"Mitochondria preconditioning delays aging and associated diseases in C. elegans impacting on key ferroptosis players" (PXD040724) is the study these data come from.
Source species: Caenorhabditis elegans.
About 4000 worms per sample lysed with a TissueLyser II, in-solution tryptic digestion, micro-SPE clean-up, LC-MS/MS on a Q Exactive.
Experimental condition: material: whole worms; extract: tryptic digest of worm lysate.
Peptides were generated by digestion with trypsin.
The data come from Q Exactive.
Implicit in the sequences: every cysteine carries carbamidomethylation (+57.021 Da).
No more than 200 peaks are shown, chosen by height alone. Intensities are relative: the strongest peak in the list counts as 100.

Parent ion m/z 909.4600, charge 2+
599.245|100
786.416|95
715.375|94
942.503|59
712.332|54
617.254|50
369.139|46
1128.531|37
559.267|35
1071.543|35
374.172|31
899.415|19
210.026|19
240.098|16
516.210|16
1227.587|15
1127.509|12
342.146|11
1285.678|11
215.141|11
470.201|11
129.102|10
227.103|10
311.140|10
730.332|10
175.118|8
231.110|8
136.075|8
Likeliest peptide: QQEFTIEGVAPGEWVK (90%)
Mods: none
Precursor error: +3.2 ppm
Intensity explained: 55%
Bond coverage: 5 of 15
Measured neutral mass: 1816.905 Da
Interpreted peaks:
mz,ion
129.10,y1-H2O
215.14,int(TI)
240.10,b2-NH3
369.14,b3-NH3
470.20,int(PGEW)
516.21,b4-NH3
617.25,b5-NH3
715.38,y6
730.33,b6-NH3
786.42,y7
942.50,y9
1071.54,y10
1285.68,y12